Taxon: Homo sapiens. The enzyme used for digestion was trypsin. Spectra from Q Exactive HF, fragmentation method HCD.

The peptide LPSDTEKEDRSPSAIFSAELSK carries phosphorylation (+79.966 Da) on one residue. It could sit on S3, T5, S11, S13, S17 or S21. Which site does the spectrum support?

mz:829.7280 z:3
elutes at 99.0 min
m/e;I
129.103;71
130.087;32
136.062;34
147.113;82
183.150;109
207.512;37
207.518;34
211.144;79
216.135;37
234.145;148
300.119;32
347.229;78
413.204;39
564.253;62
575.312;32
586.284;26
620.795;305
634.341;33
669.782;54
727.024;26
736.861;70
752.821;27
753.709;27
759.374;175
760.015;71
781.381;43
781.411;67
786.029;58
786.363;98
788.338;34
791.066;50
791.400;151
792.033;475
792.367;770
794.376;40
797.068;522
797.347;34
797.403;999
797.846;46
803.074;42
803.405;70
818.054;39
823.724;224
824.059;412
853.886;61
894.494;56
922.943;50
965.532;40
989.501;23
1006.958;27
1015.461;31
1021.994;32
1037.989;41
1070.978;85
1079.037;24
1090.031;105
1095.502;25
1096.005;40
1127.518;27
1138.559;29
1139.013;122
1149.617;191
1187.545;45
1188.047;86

Putting the modification on S11 matches y11^2+ at 575.312, b11^2+ at 669.782 and y11 at 1149.617; putting it on S13 does not. For y13^2+ at 736.861, y14^2+ at 794.376 and y16^2+ at 922.943, S11 gives a match and placement on T5 gives none. y7 at 781.411, b15^2+ at 853.886 and y11 at 1149.617 will fit S11 but will not fit S17. The answer is S11, corresponding to LPSDTEKEDRS(ph)PSAIFSAELSK.

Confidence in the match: 99%
What each peak is: 147.11 = y1, 234.15 = y2, 347.23 = y3, 634.34 = y6, 781.41 = y7, 894.49 = y8, 965.53 = y9, 1149.62 = y11, 575.31 = y11^2+, 736.86 = y13^2+, 794.38 = y14^2+, 922.94 = y16^2+, 1037.99 = y18^2+, 1095.50 = y19^2+, 1139.01 = y20^2+, 1187.55 = y21^2+, 792.03 = y21^3+, 211.14 = b2, 413.20 = b4, 1015.46 = b9, 586.28 = b10^2+, 669.78 = b11^2+, 797.35 = b14^2+, 853.89 = b15^2+, 1070.98 = b19^2+, 1127.52 = b20^2+, 129.10 = y1-18, 130.09 = y1-17, 216.14 = y2-18, 1090.03 = y20-98^2+, 1138.56 = y21-98^2+, 620.80 = b11-98^2+, 752.82 = b13-18^2+, 788.34 = b14-18^2+, 1021.99 = b19-98^2+, 183.15 = a2, 797.07 = precursor-98^3+, 823.72 = precursor-18^3+, 824.06 = precursor-17^3+, 300.12 = internal-PSD, 792.37 = y21^3+ M+1, 797.40 = precursor-98^3+ M+1, 797.85 = b14^2+ M+1, 1096.01 = y19^2+ M+1, 1188.05 = y21^2+ M+1